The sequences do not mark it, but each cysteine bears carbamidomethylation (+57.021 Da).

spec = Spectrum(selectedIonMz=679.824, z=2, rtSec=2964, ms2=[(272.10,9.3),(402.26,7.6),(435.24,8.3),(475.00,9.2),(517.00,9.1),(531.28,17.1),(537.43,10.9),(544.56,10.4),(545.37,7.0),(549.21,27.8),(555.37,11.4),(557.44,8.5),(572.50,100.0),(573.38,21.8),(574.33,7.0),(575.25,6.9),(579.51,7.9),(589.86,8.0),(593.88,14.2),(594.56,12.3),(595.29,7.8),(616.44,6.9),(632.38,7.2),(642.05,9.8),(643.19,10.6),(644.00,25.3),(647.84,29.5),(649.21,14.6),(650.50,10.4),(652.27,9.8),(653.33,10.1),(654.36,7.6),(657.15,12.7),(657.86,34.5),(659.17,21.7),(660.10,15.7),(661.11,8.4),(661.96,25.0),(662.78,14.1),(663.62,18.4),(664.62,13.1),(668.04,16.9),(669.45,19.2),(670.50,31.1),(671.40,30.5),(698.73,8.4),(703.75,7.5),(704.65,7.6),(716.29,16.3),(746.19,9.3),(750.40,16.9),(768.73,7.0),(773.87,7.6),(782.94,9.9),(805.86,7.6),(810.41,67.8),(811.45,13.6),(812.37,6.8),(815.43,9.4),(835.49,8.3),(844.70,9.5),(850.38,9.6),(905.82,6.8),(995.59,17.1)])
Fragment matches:
272.10  y2
435.24  y3
810.41  y6
995.59  y8
549.21  b5
531.28  b5-18
670.50  precursor-18(2+)
811.45  y6 isotope
Best candidate: YSLGQPMM[+15.9949]YPR
Estimated confidence: 50%
Alternative assignments: YSLGQPM[+15.9949]MYPR (40%)
Localization is not certain.

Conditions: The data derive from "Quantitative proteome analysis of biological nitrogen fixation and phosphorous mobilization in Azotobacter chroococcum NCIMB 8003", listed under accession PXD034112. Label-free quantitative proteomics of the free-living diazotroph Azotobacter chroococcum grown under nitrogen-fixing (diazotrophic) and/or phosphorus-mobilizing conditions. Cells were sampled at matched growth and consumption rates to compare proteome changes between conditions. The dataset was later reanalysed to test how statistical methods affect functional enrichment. Recorded for this sample: organism: Azotobacter chroococcum; strain: NCIMB 8003; material: cells. The peptides come from proteins digested with trypsin. Peptides were fragmented with CID and the spectra were recorded on Orbitrap Fusion. Fragment m/z values are accurate only to about 0.5.